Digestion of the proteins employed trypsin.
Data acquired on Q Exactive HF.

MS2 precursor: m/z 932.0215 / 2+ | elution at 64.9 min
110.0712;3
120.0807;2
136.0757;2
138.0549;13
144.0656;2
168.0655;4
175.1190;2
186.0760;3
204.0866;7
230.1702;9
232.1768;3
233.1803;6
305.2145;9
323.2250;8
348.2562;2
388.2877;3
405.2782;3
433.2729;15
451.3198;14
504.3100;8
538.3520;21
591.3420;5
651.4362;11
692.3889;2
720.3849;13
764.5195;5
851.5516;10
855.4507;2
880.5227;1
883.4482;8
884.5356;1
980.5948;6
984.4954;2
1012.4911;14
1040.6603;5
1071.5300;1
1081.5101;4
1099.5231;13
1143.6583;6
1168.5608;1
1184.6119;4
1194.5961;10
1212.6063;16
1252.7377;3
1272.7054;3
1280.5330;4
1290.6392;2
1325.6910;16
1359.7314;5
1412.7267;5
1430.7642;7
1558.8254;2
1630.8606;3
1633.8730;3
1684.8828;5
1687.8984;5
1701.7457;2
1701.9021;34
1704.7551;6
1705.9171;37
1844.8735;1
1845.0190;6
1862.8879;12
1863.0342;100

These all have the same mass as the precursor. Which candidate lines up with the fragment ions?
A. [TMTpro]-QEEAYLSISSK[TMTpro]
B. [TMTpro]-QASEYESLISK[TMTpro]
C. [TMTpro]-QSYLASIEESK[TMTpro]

B

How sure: secure, 99%
Marked peaks:
  136.0757 imm(Y)
  305.2145 tag ion
  405.2782 a1
  433.2729 b1
  451.3198 y1
  504.3100 b2
  538.3520 y2
  591.3420 b3
  651.4362 y3
  692.3889 a4
  720.3849 b4
  764.5195 y4
  851.5516 y5
  855.4507 a5
  883.4482 b5
  980.5948 y6
  984.4954 a6
  1012.4911 b6
  1071.5300 a7
  1081.5101 b7-18
  1099.5231 b7
  1143.6583 y7
  1184.6119 a8
  1194.5961 b8-18
  1212.6063 b8
  1272.7054 y8
  1325.6910 b9
  1359.7314 y9
  1412.7267 b10
  1430.7642 y10
  1863.0342 precursor